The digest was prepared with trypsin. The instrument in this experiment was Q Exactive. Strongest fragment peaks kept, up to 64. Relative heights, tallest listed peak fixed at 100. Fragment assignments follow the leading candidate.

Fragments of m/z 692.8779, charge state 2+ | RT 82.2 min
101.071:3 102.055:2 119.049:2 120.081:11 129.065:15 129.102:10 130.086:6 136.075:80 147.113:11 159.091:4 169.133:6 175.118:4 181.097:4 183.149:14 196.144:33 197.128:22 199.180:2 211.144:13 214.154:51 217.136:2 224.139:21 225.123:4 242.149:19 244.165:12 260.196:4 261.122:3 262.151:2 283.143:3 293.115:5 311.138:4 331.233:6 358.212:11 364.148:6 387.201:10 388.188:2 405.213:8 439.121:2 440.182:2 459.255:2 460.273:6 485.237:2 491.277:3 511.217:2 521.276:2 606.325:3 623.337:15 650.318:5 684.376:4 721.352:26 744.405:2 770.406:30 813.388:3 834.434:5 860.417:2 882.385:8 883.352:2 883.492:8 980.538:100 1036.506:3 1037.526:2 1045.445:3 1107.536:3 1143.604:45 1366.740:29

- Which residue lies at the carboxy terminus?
  Lysine, K.

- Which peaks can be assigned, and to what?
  {"101.07": "a1", "102.06": "immonium E", "120.08": "immonium F", "129.10": "y1-H2O", "130.09": "y1-NH3", "136.08": "immonium Y", "147.11": "y1", "183.15": "internal-PL-CO", "211.14": "internal-PL", "214.15": "a2", "224.14": "b2-H2O", "225.12": "b2-NH3", "242.15": "b2", "260.20": "y2", "261.12": "internal-YP", "283.14": "internal-FY-CO", "293.12": "internal-YE", "311.14": "internal-FY", "331.23": "y3", "358.21": "internal-PLF", "364.15": "internal-YEA", "387.20": "b3-H2O", "388.19": "b3-NH3", "405.21": "b3", "440.18": "internal-FYE", "460.27": "y4", "485.24": "b4-NH3", "511.22": "internal-FYEA", "521.28": "internal-YPLF", "623.34": "y5", "650.32": "internal-PLFYE", "721.35": "internal-PLFYEA", "744.41": "b6-H2O", "770.41": "y6", "883.49": "y7", "980.54": "y8", "1036.51": "b8-H2O", "1107.54": "b9-H2O", "1143.60": "y9"}

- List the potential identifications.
  QIYPLFYEALK - very high

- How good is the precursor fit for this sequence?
  Since the calculated m/z is 692.8792, the error works out to -1.9 ppm.

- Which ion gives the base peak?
  The m/z 980.538 peak is y8, meaning the last 8 residues (PLFYEALK), charge 1+.

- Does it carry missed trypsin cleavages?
  None.